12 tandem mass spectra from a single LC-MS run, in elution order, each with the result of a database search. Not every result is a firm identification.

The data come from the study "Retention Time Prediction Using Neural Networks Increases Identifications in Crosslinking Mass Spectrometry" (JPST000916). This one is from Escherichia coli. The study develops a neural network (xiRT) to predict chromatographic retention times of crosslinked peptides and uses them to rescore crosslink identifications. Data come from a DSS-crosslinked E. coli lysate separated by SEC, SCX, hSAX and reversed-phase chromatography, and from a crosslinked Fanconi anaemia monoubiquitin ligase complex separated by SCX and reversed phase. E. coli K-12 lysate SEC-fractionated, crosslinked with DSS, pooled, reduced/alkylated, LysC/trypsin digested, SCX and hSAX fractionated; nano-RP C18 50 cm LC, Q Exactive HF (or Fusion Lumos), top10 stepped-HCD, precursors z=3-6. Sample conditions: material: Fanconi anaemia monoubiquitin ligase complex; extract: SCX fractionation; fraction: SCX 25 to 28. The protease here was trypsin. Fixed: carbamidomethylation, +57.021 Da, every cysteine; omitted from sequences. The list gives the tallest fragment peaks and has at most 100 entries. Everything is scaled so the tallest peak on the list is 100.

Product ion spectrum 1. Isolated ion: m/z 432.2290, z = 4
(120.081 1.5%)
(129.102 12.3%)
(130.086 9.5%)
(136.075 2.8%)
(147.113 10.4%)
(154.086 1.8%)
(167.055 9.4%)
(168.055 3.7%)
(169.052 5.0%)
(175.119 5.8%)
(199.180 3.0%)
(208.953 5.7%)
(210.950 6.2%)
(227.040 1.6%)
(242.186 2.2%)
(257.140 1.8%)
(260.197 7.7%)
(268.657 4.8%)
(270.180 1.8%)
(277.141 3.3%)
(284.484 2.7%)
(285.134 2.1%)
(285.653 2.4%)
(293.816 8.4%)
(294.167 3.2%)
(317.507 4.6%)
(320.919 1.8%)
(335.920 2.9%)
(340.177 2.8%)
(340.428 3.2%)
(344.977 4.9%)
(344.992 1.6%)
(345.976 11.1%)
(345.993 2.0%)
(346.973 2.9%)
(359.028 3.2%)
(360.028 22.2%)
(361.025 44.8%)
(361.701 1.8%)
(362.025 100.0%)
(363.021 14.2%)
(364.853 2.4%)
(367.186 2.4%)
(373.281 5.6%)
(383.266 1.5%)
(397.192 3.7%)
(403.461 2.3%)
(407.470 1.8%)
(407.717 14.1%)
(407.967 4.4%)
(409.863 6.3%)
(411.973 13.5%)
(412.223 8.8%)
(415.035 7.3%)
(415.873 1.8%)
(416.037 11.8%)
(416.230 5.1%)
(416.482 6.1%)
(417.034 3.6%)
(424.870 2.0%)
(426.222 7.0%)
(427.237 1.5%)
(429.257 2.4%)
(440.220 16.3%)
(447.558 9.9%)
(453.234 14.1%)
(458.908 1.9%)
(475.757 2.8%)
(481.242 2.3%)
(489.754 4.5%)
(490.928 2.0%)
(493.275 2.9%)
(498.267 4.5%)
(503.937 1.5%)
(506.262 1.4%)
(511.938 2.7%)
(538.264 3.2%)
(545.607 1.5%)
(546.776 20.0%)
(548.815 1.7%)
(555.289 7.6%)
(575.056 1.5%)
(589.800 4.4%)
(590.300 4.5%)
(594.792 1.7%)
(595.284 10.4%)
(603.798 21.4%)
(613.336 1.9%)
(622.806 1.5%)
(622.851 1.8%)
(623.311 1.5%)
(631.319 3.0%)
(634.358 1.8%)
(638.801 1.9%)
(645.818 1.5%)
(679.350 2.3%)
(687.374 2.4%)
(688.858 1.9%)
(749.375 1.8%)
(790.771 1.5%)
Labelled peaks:
- y1, 147.113
- y2, 260.197
- y3, 373.281
- y5, 634.358
- b2, 294.167
- b6^2, 440.220
- b6^3, 293.816
- b7^2, 489.754
- b8^2, 546.776
- b8^3, 364.853
- b9^2, 603.798
- y1-18, 129.102
- y1-17, 130.086
- y2-18, 242.186
- b2-17, 277.141
- b4-17^2, 285.653
- b5-17^2, 367.186
- b7-17^2, 481.242
- b8-17^2, 538.264
- b9-18^2, 594.792
- b9-17^2, 595.284
- precursor-64^4, 416.230
- RHRY internal, 613.336
- Imm-Y, 136.075
- precursor-64^4 iso1, 416.482
Putative IDs: {"HRHRYEVNNM(ox)LLK": "95%"}
Formula: C74H120N26O20S
Precursor neutral mass: 1724.887 Da

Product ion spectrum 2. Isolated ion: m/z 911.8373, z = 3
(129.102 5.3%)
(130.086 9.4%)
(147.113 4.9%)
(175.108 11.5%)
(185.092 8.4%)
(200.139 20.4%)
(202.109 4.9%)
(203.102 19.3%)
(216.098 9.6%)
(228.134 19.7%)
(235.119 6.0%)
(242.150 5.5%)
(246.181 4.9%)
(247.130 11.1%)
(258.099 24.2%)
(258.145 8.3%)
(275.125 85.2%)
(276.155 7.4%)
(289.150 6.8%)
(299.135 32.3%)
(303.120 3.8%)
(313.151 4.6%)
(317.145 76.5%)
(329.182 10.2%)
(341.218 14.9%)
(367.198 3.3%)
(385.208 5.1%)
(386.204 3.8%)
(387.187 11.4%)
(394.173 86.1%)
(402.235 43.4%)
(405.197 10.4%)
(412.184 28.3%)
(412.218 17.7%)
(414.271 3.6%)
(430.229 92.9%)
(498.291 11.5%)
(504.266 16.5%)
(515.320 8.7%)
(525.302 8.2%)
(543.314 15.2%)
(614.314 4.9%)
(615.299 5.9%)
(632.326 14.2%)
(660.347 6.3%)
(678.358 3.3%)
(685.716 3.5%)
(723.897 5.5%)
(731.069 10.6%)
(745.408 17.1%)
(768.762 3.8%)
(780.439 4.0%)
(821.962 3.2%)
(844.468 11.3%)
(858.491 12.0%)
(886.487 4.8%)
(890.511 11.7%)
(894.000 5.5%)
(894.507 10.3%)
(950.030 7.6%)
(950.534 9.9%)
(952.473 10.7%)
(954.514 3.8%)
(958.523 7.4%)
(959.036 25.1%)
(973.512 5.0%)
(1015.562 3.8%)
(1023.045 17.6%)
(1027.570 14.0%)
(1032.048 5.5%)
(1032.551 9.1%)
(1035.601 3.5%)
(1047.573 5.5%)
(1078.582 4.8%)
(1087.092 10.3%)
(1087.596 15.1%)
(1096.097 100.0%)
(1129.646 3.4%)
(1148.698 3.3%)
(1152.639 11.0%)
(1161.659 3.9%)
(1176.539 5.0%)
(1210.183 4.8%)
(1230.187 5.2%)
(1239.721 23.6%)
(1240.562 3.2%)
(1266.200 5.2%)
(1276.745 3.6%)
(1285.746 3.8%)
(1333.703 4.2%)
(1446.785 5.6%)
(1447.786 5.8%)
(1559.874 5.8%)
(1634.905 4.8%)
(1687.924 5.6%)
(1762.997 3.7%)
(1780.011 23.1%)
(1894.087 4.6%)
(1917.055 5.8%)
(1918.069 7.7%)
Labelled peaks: nothing assigned
Putative IDs: unassigned
Precursor neutral mass: 2732.490 Da

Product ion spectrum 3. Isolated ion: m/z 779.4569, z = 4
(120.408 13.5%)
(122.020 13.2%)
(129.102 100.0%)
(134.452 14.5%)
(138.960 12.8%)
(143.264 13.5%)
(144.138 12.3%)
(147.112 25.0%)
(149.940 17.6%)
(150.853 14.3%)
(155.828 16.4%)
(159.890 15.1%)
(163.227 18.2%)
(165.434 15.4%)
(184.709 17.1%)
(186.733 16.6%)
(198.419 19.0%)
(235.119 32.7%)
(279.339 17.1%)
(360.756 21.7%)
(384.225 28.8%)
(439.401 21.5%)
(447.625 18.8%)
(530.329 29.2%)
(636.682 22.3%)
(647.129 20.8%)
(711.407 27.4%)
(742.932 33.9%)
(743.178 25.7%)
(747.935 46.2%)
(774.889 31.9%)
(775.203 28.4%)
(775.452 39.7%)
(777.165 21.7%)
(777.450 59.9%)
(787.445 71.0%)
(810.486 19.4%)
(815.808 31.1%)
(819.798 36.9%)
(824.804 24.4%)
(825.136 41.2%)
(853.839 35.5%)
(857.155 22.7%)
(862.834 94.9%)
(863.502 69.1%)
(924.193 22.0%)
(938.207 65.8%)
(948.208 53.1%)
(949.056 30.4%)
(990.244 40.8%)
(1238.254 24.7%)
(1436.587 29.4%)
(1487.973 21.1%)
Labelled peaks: nothing assigned
Putative IDs: unknown
Precursor neutral mass: 3113.798 Da

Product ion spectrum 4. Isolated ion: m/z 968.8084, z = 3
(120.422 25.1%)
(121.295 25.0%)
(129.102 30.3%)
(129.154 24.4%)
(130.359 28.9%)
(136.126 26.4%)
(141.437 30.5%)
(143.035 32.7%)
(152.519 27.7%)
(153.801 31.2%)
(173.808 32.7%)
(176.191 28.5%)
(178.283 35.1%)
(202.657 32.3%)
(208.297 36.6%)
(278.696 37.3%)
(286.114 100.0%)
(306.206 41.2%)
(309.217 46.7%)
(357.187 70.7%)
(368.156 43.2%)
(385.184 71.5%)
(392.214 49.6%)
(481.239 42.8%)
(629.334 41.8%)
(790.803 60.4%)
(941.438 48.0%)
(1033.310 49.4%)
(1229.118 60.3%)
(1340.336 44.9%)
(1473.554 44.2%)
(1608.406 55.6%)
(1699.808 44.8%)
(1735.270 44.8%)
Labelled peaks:
- y4, 392.214
- b4, 286.114
- b5, 385.184
- y1-18, 129.102
- b5-17, 368.156
- b6-17, 481.239
- a5, 357.187
Putative IDs: {"NGGGVILTITSM(ox)AAENKNINM(ox)TSYASSK": "60%"}
Precursor neutral mass: 2903.403 Da

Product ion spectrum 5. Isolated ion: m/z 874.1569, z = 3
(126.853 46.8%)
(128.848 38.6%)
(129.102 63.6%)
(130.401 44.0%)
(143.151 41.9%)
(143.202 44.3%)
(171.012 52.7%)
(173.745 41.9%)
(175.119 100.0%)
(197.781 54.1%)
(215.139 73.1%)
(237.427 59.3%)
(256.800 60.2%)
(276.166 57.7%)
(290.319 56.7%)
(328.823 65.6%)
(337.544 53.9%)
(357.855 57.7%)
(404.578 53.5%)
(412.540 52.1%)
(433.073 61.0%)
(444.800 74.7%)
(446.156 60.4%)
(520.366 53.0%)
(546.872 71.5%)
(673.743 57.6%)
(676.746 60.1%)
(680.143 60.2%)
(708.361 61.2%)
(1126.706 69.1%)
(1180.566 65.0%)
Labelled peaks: nothing assigned
Putative IDs: no reliable match
Precursor neutral mass: 2619.449 Da

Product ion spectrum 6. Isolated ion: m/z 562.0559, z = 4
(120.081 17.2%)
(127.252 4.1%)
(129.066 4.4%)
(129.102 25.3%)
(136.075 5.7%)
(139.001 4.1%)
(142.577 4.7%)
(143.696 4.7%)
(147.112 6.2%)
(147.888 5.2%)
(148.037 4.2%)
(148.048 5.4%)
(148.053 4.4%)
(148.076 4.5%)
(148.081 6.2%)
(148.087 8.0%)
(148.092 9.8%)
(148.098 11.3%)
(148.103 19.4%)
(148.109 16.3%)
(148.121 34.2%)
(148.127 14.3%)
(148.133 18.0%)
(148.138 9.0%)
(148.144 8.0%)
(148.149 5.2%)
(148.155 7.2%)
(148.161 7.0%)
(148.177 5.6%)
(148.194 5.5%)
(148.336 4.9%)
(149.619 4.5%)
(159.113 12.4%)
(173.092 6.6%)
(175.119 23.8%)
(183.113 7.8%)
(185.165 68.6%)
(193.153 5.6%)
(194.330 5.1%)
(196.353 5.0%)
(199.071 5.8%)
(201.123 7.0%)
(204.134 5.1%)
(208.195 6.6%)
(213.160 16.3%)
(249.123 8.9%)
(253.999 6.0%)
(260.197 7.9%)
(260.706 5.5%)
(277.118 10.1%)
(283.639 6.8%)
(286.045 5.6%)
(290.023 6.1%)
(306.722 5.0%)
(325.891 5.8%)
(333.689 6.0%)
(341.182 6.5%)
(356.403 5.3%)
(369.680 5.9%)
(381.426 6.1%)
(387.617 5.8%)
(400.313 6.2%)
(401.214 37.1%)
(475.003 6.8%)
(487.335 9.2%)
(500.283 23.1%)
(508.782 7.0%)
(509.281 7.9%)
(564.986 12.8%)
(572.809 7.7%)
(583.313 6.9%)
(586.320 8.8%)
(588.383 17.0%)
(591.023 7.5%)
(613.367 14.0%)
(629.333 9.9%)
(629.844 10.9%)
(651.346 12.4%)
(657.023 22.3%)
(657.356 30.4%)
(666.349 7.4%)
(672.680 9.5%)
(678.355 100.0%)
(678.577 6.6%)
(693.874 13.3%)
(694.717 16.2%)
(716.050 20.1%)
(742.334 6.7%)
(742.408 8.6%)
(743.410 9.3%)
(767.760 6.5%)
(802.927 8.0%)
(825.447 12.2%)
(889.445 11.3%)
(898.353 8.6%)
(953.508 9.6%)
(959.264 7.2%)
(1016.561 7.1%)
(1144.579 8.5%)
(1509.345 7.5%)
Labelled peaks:
- y1, 175.119
- y3, 401.214
- y4, 500.283
- y5, 613.367
- y6, 742.408
- y7, 889.445
- y10^2, 629.844
- y14^3, 586.320
- y15^3, 629.333
- y16^3, 678.355
- y17^3, 716.050
- b2, 213.160
- y7-64, 825.447
- y8-64, 953.508
- a2, 185.165
- Imm-F, 120.081
Putative IDs: {"VIFEIRDNKLQM(ox)ELVPER": "99%"}
Formula: C99H165N27O30S
Precursor neutral mass: 2244.194 Da

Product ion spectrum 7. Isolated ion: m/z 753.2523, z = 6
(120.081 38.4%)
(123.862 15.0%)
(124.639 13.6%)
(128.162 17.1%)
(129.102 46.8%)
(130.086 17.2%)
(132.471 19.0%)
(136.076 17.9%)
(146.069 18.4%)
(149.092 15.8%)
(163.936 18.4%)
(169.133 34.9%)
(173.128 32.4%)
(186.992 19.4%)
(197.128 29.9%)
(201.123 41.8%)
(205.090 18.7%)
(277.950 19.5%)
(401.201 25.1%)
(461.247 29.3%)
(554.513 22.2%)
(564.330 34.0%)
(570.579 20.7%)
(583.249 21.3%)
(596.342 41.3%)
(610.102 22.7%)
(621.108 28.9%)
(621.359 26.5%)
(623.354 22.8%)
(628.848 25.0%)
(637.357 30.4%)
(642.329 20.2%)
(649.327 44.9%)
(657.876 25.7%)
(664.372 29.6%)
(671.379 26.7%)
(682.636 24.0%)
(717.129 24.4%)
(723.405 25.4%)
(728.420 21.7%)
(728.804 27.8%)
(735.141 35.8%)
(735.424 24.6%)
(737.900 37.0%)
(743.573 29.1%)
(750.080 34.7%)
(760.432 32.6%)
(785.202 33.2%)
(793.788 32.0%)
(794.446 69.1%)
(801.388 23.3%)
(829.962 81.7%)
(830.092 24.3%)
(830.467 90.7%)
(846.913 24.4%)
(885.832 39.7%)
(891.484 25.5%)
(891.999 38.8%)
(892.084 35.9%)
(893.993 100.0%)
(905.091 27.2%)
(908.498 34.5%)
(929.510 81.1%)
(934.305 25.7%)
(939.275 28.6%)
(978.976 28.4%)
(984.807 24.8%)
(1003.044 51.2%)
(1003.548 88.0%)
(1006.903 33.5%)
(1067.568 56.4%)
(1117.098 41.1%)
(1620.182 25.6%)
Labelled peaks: nothing assigned
Putative IDs: no peptide assigned
Precursor neutral mass: 4513.470 Da

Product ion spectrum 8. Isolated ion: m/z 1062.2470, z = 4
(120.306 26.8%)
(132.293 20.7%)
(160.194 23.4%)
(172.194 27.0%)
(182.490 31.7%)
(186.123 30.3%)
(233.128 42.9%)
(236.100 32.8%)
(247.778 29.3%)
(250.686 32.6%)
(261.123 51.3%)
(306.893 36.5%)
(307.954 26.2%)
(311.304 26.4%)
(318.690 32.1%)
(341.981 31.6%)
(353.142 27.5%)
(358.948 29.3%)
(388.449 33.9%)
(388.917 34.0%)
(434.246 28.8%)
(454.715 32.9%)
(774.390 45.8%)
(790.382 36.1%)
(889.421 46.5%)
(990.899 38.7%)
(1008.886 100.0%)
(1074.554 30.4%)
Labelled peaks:
- y6, 774.390
- y7, 889.421
Putative IDs: {"LDPYINVDPGTM(ox)SPIQHGEVFVTEDGAETDLDLGHYER": "60%"}
Precursor neutral mass: 4244.959 Da

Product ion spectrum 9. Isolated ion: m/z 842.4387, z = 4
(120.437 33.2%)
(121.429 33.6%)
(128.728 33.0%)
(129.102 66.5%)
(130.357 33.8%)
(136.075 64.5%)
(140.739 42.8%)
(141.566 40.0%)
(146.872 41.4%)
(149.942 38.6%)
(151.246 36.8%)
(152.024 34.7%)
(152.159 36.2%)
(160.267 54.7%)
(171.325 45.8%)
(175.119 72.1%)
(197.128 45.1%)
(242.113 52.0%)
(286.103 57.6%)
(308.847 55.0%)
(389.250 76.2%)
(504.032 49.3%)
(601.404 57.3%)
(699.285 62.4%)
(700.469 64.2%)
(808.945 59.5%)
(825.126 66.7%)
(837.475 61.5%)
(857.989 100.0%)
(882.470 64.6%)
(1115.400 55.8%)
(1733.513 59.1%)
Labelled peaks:
- y1, 175.119
- y3, 389.250
- y5, 601.404
- y6, 700.469
- y15^2, 857.989
- b3-18, 286.103
- Imm-Y, 136.075
Putative IDs: {"SSEMLYNWVAKDVEPPKFTEVTDVVLITR": "60%"}
Precursor neutral mass: 3365.726 Da

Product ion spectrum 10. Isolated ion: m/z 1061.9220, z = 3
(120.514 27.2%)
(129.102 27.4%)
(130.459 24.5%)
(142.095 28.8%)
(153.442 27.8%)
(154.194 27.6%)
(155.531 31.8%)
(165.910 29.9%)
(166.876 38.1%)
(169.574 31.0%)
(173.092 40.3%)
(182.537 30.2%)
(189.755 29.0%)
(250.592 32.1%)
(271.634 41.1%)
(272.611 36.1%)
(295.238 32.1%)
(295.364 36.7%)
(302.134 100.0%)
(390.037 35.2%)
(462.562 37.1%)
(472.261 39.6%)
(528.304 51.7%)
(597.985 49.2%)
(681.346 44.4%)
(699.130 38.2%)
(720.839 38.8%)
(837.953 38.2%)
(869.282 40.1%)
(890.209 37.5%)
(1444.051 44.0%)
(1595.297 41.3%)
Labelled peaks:
- y16^2, 837.953
- b2, 173.092
- b3, 302.134
- b5, 528.304
- y1-18, 129.102
Putative IDs: {"TAELLLEVNLGATAIGTGLNTPKEYSPLAVK": "60%"}
Precursor neutral mass: 3182.744 Da

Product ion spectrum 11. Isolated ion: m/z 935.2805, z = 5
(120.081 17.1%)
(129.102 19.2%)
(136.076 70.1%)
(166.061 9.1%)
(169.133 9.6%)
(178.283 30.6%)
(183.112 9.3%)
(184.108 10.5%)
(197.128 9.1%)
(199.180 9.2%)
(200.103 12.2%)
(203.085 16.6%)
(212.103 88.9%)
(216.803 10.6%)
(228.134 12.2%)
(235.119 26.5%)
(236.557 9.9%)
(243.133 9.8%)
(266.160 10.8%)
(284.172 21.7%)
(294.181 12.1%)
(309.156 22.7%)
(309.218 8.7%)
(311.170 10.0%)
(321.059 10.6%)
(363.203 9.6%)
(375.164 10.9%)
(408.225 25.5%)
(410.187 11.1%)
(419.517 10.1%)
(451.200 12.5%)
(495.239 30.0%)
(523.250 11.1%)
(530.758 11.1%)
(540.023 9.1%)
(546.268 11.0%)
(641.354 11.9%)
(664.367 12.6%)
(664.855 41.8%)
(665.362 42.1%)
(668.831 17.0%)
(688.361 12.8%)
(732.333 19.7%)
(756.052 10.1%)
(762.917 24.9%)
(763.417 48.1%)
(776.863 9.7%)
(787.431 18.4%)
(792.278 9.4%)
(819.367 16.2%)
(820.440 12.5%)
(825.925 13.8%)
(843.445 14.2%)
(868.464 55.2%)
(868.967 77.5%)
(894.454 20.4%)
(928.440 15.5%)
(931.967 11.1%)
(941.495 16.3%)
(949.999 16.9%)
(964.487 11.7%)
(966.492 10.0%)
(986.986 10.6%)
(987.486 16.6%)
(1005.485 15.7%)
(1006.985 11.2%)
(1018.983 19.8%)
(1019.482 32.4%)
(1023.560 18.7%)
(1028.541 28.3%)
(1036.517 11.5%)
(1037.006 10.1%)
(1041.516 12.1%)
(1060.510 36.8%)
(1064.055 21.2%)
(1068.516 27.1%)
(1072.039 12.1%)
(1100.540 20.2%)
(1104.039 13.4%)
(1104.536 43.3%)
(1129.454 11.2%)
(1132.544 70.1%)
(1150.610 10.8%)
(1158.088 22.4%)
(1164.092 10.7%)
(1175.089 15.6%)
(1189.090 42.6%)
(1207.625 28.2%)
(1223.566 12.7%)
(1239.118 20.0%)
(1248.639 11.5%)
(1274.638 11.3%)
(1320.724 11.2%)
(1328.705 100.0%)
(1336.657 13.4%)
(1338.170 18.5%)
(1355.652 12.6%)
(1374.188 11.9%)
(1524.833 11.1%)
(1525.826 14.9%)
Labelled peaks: nothing assigned
Putative IDs: no peptide assigned
Precursor neutral mass: 4671.366 Da

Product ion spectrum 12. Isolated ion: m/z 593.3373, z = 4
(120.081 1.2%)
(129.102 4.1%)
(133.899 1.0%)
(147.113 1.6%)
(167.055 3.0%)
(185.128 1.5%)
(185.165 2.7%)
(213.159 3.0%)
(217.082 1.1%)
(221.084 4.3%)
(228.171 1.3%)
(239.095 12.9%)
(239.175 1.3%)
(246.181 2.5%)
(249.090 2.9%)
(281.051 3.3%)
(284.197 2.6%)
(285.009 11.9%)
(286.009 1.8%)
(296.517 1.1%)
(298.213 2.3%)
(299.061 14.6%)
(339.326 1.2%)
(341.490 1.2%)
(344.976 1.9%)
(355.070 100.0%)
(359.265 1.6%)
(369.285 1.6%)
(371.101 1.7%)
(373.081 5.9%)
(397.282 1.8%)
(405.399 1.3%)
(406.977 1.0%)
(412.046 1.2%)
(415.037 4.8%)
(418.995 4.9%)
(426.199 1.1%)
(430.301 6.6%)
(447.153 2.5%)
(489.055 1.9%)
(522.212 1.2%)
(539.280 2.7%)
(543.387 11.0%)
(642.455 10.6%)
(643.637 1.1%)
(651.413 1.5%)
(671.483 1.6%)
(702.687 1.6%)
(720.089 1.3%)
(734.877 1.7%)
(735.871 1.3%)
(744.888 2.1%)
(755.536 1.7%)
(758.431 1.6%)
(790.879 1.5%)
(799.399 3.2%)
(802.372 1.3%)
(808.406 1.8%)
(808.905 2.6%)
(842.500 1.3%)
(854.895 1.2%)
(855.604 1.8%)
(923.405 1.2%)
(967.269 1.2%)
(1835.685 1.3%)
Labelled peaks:
- y1, 147.113
- y2, 246.181
- y3, 359.265
- y4, 430.301
- y5, 543.387
- y6, 642.455
- y7, 755.536
- y16^2, 842.500
- b7, 802.372
- b15^2, 808.406
- y1-18, 129.102
- y2-18, 228.171
- b4-17, 426.199
- b14-18^2, 734.877
- b15-18^2, 799.399
- b15^2 iso1, 808.905
Putative IDs: {"QAKDIMDAGKLVTDELVIALVK": "90%"}
Formula: C105H184N26O33S
Precursor neutral mass: 2369.320 Da